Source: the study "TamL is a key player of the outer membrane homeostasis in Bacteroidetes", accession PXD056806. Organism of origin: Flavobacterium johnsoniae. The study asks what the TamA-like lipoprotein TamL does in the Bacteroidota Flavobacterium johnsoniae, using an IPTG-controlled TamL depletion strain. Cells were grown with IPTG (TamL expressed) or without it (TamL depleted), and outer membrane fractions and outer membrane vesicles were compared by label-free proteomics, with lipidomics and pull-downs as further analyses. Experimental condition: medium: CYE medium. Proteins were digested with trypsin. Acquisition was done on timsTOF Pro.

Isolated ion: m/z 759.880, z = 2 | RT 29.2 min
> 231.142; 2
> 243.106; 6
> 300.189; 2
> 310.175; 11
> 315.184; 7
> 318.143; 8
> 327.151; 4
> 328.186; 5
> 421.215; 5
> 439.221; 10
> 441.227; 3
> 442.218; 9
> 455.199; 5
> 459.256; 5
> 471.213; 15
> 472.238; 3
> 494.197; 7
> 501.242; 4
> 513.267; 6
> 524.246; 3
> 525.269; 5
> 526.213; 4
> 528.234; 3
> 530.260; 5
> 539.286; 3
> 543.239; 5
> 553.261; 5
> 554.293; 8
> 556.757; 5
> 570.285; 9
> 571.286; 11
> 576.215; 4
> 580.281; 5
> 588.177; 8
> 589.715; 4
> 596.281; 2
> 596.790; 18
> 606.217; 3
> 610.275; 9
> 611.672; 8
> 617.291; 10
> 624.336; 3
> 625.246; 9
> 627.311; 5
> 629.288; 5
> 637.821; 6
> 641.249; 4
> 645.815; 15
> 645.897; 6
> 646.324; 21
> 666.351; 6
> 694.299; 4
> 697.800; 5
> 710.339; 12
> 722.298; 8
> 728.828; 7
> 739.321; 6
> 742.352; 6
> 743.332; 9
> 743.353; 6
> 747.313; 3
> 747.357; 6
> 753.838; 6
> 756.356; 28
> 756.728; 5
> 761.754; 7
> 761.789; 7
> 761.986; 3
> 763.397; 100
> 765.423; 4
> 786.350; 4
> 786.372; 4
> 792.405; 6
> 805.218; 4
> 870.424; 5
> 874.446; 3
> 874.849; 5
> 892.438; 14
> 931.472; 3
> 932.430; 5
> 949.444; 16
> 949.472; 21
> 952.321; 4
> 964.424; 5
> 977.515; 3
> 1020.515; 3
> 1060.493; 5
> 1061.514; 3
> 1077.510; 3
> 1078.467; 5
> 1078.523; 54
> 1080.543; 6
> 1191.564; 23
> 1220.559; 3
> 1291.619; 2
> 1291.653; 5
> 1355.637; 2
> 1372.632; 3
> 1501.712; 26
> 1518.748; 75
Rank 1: VEVNQGEPQVEYK [99%]
Formula: C66H103N17O24 | Bonds covered: 11 of 12 | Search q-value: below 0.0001 | Order taken from the database: Q9-V10
Annotated peaks: a3 at 300.189, y2 at 310.175, b3 at 328.186, y3-18 at 421.215, y3 at 439.221, y9-18^2 at 530.260, b5-17 at 553.261, b5 at 570.285, y10^2 at 596.281, b6-17 at 610.275, PQVEY internal at 617.291, b6 at 627.311, y11^2 at 645.815, y5 at 666.351, y12^2 at 710.339, b7-17 at 739.321, b7 at 756.356, y6 at 763.397, y7-18 at 874.446, y7 at 892.438, y8-17 at 932.430, y8 at 949.472, b9-17 at 964.424, y9-17 at 1060.493, y9 at 1077.510, b10 at 1080.543, y10 at 1191.564, b12-17 at 1355.637, b12 at 1372.632, prec at 1518.748